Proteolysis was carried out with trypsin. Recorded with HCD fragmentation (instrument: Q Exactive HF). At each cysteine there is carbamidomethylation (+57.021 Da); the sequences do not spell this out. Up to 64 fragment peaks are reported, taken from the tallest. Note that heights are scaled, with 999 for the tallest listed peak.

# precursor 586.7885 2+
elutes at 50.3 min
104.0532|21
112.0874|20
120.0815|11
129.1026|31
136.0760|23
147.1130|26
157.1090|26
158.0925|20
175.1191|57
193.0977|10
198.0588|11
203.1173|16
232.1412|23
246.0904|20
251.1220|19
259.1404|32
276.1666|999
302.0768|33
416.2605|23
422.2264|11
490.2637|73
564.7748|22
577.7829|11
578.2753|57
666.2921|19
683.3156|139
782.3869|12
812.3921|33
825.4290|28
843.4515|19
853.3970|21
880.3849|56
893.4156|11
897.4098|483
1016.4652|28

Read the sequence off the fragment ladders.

Precursor m/z 586.7885, charge 2+, neutral mass 1171.562 Da.

With water plus a proton (19.018) as the starting point, the y ladder from the C-terminus reads:
y1 175.1191: +156.1013 = R
y2 276.1666: +101.0475 = T
y4 490.2637: +214.0971 = a gap consistent with D + V
y ion 853.3970: +363.1333 = a gap (residues unknown)
y ion 1016.4652: +163.0682 = Y
What remains between the final y ion and the whole peptide (MH+)? 156.10 = R

Take a proton (1.007) as the start and read the b series from the N-terminus:
b ion 683.3156: +682.3083 = a gap (residues unknown)
b ion 782.3869: +99.0713 = V
b ion 897.4098: +115.0229 = D
Difference between MH+ less water and the last b ion: 257.15 = a gap consistent with E + K, or R + T

That gives RY(363.1333 Da)VDTR; these steps do not settle the rest.

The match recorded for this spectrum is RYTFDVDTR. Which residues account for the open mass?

- TFD: calculated 363.143, observed 363.1333
Its calculated mass is 1171.562 Da, and the precursor gives 1171.562.

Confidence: 99%
Assignments:
276.1666	y2
897.4098	b7
683.3156	b5
490.2637	y4
175.1191	y1
578.2753	prec-NH3++
880.3849	b7-NH3
259.1404	y2-NH3
1016.4652	y8
157.1090	y1-H2O
136.0760	immonium Y
853.3970	y7
112.0874	immonium R-NH3
158.0925	y1-NH3
666.2921	b5-NH3
782.3869	b6
577.7829	prec-H2O++
120.0815	immonium F